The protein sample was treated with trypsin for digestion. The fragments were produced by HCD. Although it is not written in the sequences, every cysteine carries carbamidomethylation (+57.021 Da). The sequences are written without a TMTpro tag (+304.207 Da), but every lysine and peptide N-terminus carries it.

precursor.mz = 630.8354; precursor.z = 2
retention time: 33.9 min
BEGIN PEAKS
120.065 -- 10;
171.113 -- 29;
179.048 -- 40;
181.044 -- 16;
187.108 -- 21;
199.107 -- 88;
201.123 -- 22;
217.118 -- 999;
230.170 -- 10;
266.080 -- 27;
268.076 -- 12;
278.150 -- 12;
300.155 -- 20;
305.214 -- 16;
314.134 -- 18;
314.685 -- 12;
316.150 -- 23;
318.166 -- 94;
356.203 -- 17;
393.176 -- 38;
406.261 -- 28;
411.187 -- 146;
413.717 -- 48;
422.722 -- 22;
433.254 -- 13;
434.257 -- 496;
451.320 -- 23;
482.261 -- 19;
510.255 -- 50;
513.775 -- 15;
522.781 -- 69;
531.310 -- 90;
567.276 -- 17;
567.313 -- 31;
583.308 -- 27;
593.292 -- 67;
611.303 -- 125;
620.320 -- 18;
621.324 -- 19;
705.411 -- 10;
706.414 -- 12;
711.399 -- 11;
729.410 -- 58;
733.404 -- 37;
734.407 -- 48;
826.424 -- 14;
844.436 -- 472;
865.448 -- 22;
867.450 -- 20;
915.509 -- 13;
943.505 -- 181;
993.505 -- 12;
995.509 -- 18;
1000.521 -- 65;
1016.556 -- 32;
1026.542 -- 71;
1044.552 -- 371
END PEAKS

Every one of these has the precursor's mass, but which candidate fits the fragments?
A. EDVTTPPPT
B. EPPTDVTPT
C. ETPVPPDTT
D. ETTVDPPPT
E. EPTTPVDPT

B. Matched b and y ion counts: 4 for A, 9 for B, 2 for C, 4 for D and 6 for E.

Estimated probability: 0.99
Peak identities:
- 120.07: y1
- 199.11: y2-H2O
- 201.12: internal VT
- 217.12: y2
- 300.16: y3-H2O
- 305.21: whole tag
- 314.13: internal PTD
- 316.15: internal TDV
- 318.17: y3
- 406.26: a1
- 411.19: internal PPTD
- 434.26: b1
- 510.26: internal PPTDV
- 531.31: b2
- 611.30: internal PPTDVT
- 711.40: b4-H2O
- 729.41: b4
- 826.42: b5-H2O
- 844.44: b5
- 915.51: a6
- 943.51: b6
- 1016.56: a7
- 1026.54: b7-H2O
- 1044.55: b7